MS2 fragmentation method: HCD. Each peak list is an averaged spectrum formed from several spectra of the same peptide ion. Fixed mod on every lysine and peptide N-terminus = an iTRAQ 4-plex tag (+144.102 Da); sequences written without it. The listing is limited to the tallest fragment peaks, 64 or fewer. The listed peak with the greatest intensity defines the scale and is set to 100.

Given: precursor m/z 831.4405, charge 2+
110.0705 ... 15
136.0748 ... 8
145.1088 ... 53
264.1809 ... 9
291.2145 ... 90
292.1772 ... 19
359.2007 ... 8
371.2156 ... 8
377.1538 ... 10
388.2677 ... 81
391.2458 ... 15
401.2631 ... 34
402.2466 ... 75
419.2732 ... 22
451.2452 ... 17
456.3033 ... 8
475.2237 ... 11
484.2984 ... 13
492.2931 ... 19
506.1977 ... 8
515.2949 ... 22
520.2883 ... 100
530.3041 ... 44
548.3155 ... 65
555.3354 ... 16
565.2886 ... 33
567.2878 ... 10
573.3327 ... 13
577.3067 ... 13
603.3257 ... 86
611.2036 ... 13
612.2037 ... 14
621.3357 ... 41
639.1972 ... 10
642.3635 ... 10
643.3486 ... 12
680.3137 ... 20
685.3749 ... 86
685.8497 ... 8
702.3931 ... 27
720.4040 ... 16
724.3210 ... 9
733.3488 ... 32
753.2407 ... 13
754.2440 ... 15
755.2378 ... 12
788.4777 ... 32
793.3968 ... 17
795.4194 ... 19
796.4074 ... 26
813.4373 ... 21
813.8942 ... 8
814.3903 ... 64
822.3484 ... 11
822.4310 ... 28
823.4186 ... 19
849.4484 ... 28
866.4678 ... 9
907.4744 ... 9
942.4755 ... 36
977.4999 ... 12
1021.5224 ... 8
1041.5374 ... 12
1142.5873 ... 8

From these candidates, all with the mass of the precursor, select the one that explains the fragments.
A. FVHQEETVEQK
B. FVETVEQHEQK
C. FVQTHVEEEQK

FVETVEQHEQK, labeled B. Tally of matched b and y ions: 6 for A, 16 for B and 6 for C.

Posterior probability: 99%
Peak identities: 110.07 -> H immonium, 145.11 -> cleaved tag, 264.18 -> a(1), 291.21 -> y(1), 292.18 -> b(1), 391.25 -> b(2), 401.26 -> y(2)-H2O, 402.25 -> y(2)-NH3, 419.27 -> y(2), 492.29 -> a(3), 520.29 -> b(3), 530.30 -> y(3)-H2O, 548.32 -> y(3), 603.33 -> b(4)-H2O, 621.34 -> b(4), 685.37 -> y(4), 685.85 -> y(10)++, 702.39 -> b(5)-H2O, 720.40 -> b(5), 795.42 -> y(5)-H2O, 796.41 -> y(5)-NH3, 813.44 -> y(5), 822.43 -> precursor-H2O++, 849.45 -> b(6), 942.48 -> y(6), 977.50 -> b(7), 1041.54 -> y(7), 1142.59 -> y(8)